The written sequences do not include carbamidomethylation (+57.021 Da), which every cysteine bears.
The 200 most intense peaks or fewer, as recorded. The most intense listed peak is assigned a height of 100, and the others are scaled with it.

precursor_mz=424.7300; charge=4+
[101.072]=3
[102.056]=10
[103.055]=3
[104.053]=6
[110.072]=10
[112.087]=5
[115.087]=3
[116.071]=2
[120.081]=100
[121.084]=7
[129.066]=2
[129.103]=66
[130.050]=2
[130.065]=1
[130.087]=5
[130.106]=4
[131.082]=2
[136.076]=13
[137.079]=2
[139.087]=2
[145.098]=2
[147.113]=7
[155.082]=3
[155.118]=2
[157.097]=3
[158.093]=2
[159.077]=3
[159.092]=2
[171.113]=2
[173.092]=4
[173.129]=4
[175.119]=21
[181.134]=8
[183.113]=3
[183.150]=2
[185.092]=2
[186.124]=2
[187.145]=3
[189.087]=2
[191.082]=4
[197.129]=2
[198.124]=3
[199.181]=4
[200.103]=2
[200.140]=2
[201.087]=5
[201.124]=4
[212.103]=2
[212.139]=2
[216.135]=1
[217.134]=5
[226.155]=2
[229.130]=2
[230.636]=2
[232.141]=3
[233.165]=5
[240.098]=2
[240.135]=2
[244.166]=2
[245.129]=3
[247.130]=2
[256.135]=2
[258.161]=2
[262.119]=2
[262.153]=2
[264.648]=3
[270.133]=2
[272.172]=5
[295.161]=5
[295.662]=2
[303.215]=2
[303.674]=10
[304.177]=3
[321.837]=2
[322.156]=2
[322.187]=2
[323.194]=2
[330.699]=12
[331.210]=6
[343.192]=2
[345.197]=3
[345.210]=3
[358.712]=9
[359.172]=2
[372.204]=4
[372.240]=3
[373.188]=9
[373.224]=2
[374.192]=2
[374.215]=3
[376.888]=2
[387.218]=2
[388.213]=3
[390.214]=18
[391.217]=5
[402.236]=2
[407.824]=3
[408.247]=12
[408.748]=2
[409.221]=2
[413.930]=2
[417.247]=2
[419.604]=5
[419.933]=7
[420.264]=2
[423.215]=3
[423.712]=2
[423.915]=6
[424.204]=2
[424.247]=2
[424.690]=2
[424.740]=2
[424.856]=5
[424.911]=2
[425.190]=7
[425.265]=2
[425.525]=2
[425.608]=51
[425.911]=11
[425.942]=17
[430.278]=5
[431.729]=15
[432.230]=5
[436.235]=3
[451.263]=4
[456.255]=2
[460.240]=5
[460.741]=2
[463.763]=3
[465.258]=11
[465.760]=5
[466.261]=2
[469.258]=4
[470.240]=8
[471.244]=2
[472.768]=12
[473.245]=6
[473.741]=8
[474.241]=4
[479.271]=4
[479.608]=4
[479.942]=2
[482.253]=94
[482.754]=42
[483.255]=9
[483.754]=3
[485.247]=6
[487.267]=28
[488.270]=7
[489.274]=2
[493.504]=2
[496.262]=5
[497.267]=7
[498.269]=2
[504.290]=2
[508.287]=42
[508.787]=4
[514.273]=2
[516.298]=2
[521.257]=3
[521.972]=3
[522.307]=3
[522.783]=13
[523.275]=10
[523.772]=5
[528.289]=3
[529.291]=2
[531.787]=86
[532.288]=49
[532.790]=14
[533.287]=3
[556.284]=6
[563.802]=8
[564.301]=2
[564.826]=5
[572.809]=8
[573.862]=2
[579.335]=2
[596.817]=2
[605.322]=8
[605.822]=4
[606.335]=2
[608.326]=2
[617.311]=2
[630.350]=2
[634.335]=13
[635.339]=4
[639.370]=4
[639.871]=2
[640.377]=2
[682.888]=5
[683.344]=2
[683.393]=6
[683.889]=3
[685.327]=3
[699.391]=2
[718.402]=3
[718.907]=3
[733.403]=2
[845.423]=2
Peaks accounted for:
y1 +R	175.12
y4 +SKN	504.29
y5(2+) +R	330.70
y6(2+) +D	388.21
y7(2+) +S	431.73
y8(2+) +T	482.25
y8(3+)	321.84
y9(2+) +V	531.79
y10(2+) +F	605.32
y11(3+) +P	436.24
y13(3+) +FN	523.28
b3 +KFN	390.21
b4 +P	487.27
b5 +F	634.34
b6 +V	733.40
y1-17	158.09
y5-17(2+)	322.19
y7-17	845.42
y8-18(2+)	473.25
y8-17(2+)	473.74
y9-18(2+)	522.78
b2-18	258.16
b3-18	372.20
b3-17	373.19
b4-18	469.26
b4-17	470.24
b5-17	617.31
b7-17(2+)	409.22
internal-VT-28	173.13
internal-VT-18	183.11
internal-TS	189.09
internal-SK-18	198.12
internal-VT	201.12
internal-NP	212.10
internal-SK	216.14
internal-PF-28	217.13
internal-PF	245.13
internal-FN	262.12
internal-FNP	359.17
imm R-17	112.09
imm F	120.08
imm F iso1	121.08
b3-17 iso1	374.19
b3 iso1	391.22
y7(2+) iso1	432.23
b4-17 iso1	471.24
y8-17(2+) iso1	474.24
y8(2+) iso1	482.75
y8(2+) iso2	483.26
y8(2+) iso3	483.75
b4 iso1	488.27
b4 iso2	489.27
y9(2+) iso1	532.29
y9(2+) iso2	532.79
y9(2+) iso3	533.29
y10(2+) iso1	605.82
b5 iso1	635.34
Leading candidate: KFNPFVTSDRSKNR
Est. probability: 0.99
Lower-ranked matches: none in contention
Mods: none
Formula: C74H118N24O22
Precursor neutral mass: 1694.891 Da
Order not fixed by the main ion series: F2-N3, S11-N13

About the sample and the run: Sample source (organism): Homo sapiens. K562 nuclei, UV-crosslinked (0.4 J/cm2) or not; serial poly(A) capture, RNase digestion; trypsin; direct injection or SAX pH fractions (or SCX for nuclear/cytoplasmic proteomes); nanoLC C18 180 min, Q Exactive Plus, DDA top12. The sample: strain: K562; material: cytoplasmic fraction; extract: total protein; method: nanoLC-MS/MS Q Exactive Plus, data-dependent; fraction: unfractionated. Protease used: trypsin. Fragment ions were generated by HCD.